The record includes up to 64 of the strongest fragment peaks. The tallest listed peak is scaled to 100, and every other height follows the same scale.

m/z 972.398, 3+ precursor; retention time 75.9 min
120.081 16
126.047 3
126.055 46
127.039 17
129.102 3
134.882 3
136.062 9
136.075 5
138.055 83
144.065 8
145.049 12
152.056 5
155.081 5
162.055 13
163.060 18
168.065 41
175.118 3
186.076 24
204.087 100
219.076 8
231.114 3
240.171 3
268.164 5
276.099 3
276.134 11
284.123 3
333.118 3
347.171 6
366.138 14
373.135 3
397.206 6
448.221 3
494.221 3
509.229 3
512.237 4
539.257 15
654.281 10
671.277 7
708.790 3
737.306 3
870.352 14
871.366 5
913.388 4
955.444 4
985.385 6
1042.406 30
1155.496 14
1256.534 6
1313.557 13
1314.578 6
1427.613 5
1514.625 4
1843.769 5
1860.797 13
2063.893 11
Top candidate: GAFASN[+1054.3700]GTLGDSEDSNYR [fairly high]
PTMs: an N-glycan of composition HexNAc2Hex4 on N6
Protein: Glutaminase GtaA (AFUA_3G07030, Q4WWT9)
Location: 231-248
Order not fixed by the main ion series: G1-F3, S12-E13, S15-Y17
Peak annotations:
120.081 → immonium F
136.075 → immonium Y
138.055 → ox HexNAc fragment
144.065 → ox HexNAc fragment
168.065 → ox HexNAc-2H2O
175.118 → y1+
186.076 → ox HexNAc-H2O
204.087 → ox HexNAc
276.134 → b3+
347.171 → b4+
366.138 → ox HexHexNAc
539.257 → y4+
654.281 → y5+
870.352 → y7+
985.385 → y8+
1042.406 → y9+
1155.496 → y10+
1256.534 → y11+
1313.557 → y12+
1427.613 → y13+
1514.625 → y14+
1860.797 → Y0+
2063.893 → Y1+

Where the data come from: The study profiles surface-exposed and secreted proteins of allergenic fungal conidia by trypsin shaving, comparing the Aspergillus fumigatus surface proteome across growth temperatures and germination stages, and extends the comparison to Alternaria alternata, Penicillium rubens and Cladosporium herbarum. Recorded for this sample: strain: CEA10; material: resting conidia. Proteolytic enzyme: trypsin. MS/MS acquired on Q Exactive.